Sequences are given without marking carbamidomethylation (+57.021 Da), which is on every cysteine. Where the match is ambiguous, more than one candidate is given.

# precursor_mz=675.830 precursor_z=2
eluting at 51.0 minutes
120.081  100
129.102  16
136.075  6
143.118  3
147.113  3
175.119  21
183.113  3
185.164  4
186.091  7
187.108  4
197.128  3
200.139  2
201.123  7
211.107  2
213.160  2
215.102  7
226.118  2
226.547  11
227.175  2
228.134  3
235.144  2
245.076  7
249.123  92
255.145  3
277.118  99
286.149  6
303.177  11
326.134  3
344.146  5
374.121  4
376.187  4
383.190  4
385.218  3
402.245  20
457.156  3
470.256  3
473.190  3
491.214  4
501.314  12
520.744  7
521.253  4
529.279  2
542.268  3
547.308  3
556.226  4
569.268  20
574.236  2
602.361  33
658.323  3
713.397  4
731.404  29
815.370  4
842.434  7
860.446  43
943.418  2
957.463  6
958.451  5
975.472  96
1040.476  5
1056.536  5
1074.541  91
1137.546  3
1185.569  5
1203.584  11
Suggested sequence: FEVDEETVVQR
Reliability: near certain
Alternatives: none
Modified residues: none
Elemental formula: C58H91N15O22
Matched intensity: 85%
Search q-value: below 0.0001
Protein match: Adenylate kinase (adk, H9UD76)
Taxon: Fervidobacterium pennivorans
Measured neutral mass: 1349.645 Da
Termini: one end was not made by the enzyme
Stretches of unproven order: none
Fragment ions: 120.081 [imm. F], 175.119 [y1], 183.113 [int(TV-H2O)], 187.108 [int(VD-CO)], 200.139 [int(VQ-CO)], 201.123 [int(TV)], 215.102 [int(VD)], 228.134 [int(VQ)], 245.076 [int(DE)], 249.123 [a2], 277.118 [b2], 286.149 [y2-NH3], 303.177 [y2], 326.134 [int(EVD-H2O)], 344.146 [int(EVD)], 374.121 [int(DEE)], 376.187 [b3], 385.218 [y3-NH3], 402.245 [y3], 473.190 [int(EVDE)], 491.214 [b4], 501.314 [y4], 602.361 [y5], 713.397 [y6-H2O], 731.404 [y6], 842.434 [y7-H2O], 860.446 [y7], 957.463 [y8-H2O], 958.451 [y8-NH3], 975.472 [y8], 1056.536 [y9-H2O], 1074.541 [y9], 1185.569 [y10-H2O], 1203.584 [y10]

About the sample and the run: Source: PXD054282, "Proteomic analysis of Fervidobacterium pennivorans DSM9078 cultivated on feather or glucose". Sample source (organism): Fervidobacterium pennivorans DSM 9078. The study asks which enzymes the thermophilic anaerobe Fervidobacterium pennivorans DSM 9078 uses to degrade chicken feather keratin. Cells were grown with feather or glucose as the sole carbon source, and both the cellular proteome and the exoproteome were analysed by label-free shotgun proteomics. Digestion enzyme: trypsin. Instrument of acquisition: Orbitrap Exploris 480.